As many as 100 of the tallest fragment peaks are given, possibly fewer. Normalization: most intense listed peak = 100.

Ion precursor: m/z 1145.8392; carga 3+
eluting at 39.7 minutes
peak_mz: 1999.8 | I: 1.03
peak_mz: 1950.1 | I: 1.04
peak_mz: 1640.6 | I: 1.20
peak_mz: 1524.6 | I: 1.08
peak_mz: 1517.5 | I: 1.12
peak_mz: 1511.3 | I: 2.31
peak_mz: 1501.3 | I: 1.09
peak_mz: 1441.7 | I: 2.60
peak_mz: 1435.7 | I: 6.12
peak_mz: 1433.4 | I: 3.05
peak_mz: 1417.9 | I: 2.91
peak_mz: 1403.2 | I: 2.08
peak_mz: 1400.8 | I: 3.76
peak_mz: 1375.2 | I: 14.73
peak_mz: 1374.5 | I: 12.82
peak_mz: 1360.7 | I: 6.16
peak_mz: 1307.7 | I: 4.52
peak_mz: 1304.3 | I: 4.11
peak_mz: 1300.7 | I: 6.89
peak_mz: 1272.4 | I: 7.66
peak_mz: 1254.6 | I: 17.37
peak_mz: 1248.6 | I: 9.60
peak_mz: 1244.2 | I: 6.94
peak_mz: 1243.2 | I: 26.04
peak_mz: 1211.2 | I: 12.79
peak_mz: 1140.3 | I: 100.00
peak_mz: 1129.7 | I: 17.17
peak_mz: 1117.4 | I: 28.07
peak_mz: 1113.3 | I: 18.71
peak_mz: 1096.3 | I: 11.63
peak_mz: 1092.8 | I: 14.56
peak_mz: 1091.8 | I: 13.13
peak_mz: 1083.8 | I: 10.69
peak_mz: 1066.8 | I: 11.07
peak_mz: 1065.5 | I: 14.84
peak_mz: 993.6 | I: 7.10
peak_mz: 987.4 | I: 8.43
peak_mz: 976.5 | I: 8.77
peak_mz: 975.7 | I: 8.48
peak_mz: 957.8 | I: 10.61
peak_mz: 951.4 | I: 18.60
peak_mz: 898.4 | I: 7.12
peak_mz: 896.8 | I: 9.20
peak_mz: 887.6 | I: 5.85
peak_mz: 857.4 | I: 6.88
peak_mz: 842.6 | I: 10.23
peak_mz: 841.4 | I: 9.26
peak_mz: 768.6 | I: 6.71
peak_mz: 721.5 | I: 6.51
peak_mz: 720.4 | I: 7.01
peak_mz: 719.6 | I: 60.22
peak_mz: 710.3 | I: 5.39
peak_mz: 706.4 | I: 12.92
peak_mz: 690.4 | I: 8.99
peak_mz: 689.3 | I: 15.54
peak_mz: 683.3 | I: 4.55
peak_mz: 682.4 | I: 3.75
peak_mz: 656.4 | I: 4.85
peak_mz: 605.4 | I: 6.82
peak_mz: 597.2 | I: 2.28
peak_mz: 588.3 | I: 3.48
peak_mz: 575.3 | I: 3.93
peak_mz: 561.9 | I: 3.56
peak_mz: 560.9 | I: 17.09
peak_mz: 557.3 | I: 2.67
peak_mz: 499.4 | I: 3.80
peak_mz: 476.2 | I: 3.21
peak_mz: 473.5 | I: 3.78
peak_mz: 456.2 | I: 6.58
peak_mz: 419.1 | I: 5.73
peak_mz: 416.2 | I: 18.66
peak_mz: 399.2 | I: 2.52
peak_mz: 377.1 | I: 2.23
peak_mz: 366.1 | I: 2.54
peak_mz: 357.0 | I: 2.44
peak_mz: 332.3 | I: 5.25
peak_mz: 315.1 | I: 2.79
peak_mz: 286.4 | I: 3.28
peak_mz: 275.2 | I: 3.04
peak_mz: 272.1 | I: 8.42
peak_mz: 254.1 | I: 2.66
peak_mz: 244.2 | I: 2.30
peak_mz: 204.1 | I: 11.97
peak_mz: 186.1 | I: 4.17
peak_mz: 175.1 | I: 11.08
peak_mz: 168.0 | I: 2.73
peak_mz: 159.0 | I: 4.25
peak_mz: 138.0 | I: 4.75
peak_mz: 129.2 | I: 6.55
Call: RGSDASDFDLLETQSACSDTSESSAAGGQGSSRR
Est. probability: 0.90
Formula: C133H215N45O60S
Mass error: +2.4 ppm
Bond coverage: 10 of 33
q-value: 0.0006
Taxon: Mus musculus
Observed mass: 3434.496 Da
Residues whose order the peaks leave open: R1-D4, A5-D7, T13-S15, A16-D19, T20-E22, S23-R33
Peak annotations: 175.1 y1 +R; 560.9 y12^2; 719.6 y15^2 +TSE; 605.4 y19^3; 1065.5 y22^2 +TQS; 1129.7 y23^2 +E; 1243.2 y25^2 +LL; 1300.7 y26^2 +D; 1374.5 y27^2 +F; 416.2 b4; 689.3 b7 +ASD; 951.4 b9 +FD; 476.2 b9^2; 857.4 y9-H2O; 399.2 b4-NH3; 557.3 b6-NH3; 1307.7 b26-H2O^2; 129.2 a1; 186.1 a2

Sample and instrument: Sample: Mus musculus. Experimental condition: strain: TX1072 female embryonic stem cell line or derived clone; material: embryonic stem cell nuclear extract; extract: anti-FLAG immunoprecipitation, on-bead digest. Protease for the digest: trypsin. Recorded with HCD fragmentation (instrument: Orbitrap Fusion). The fragment scans are low resolution (about ±0.5 m/z).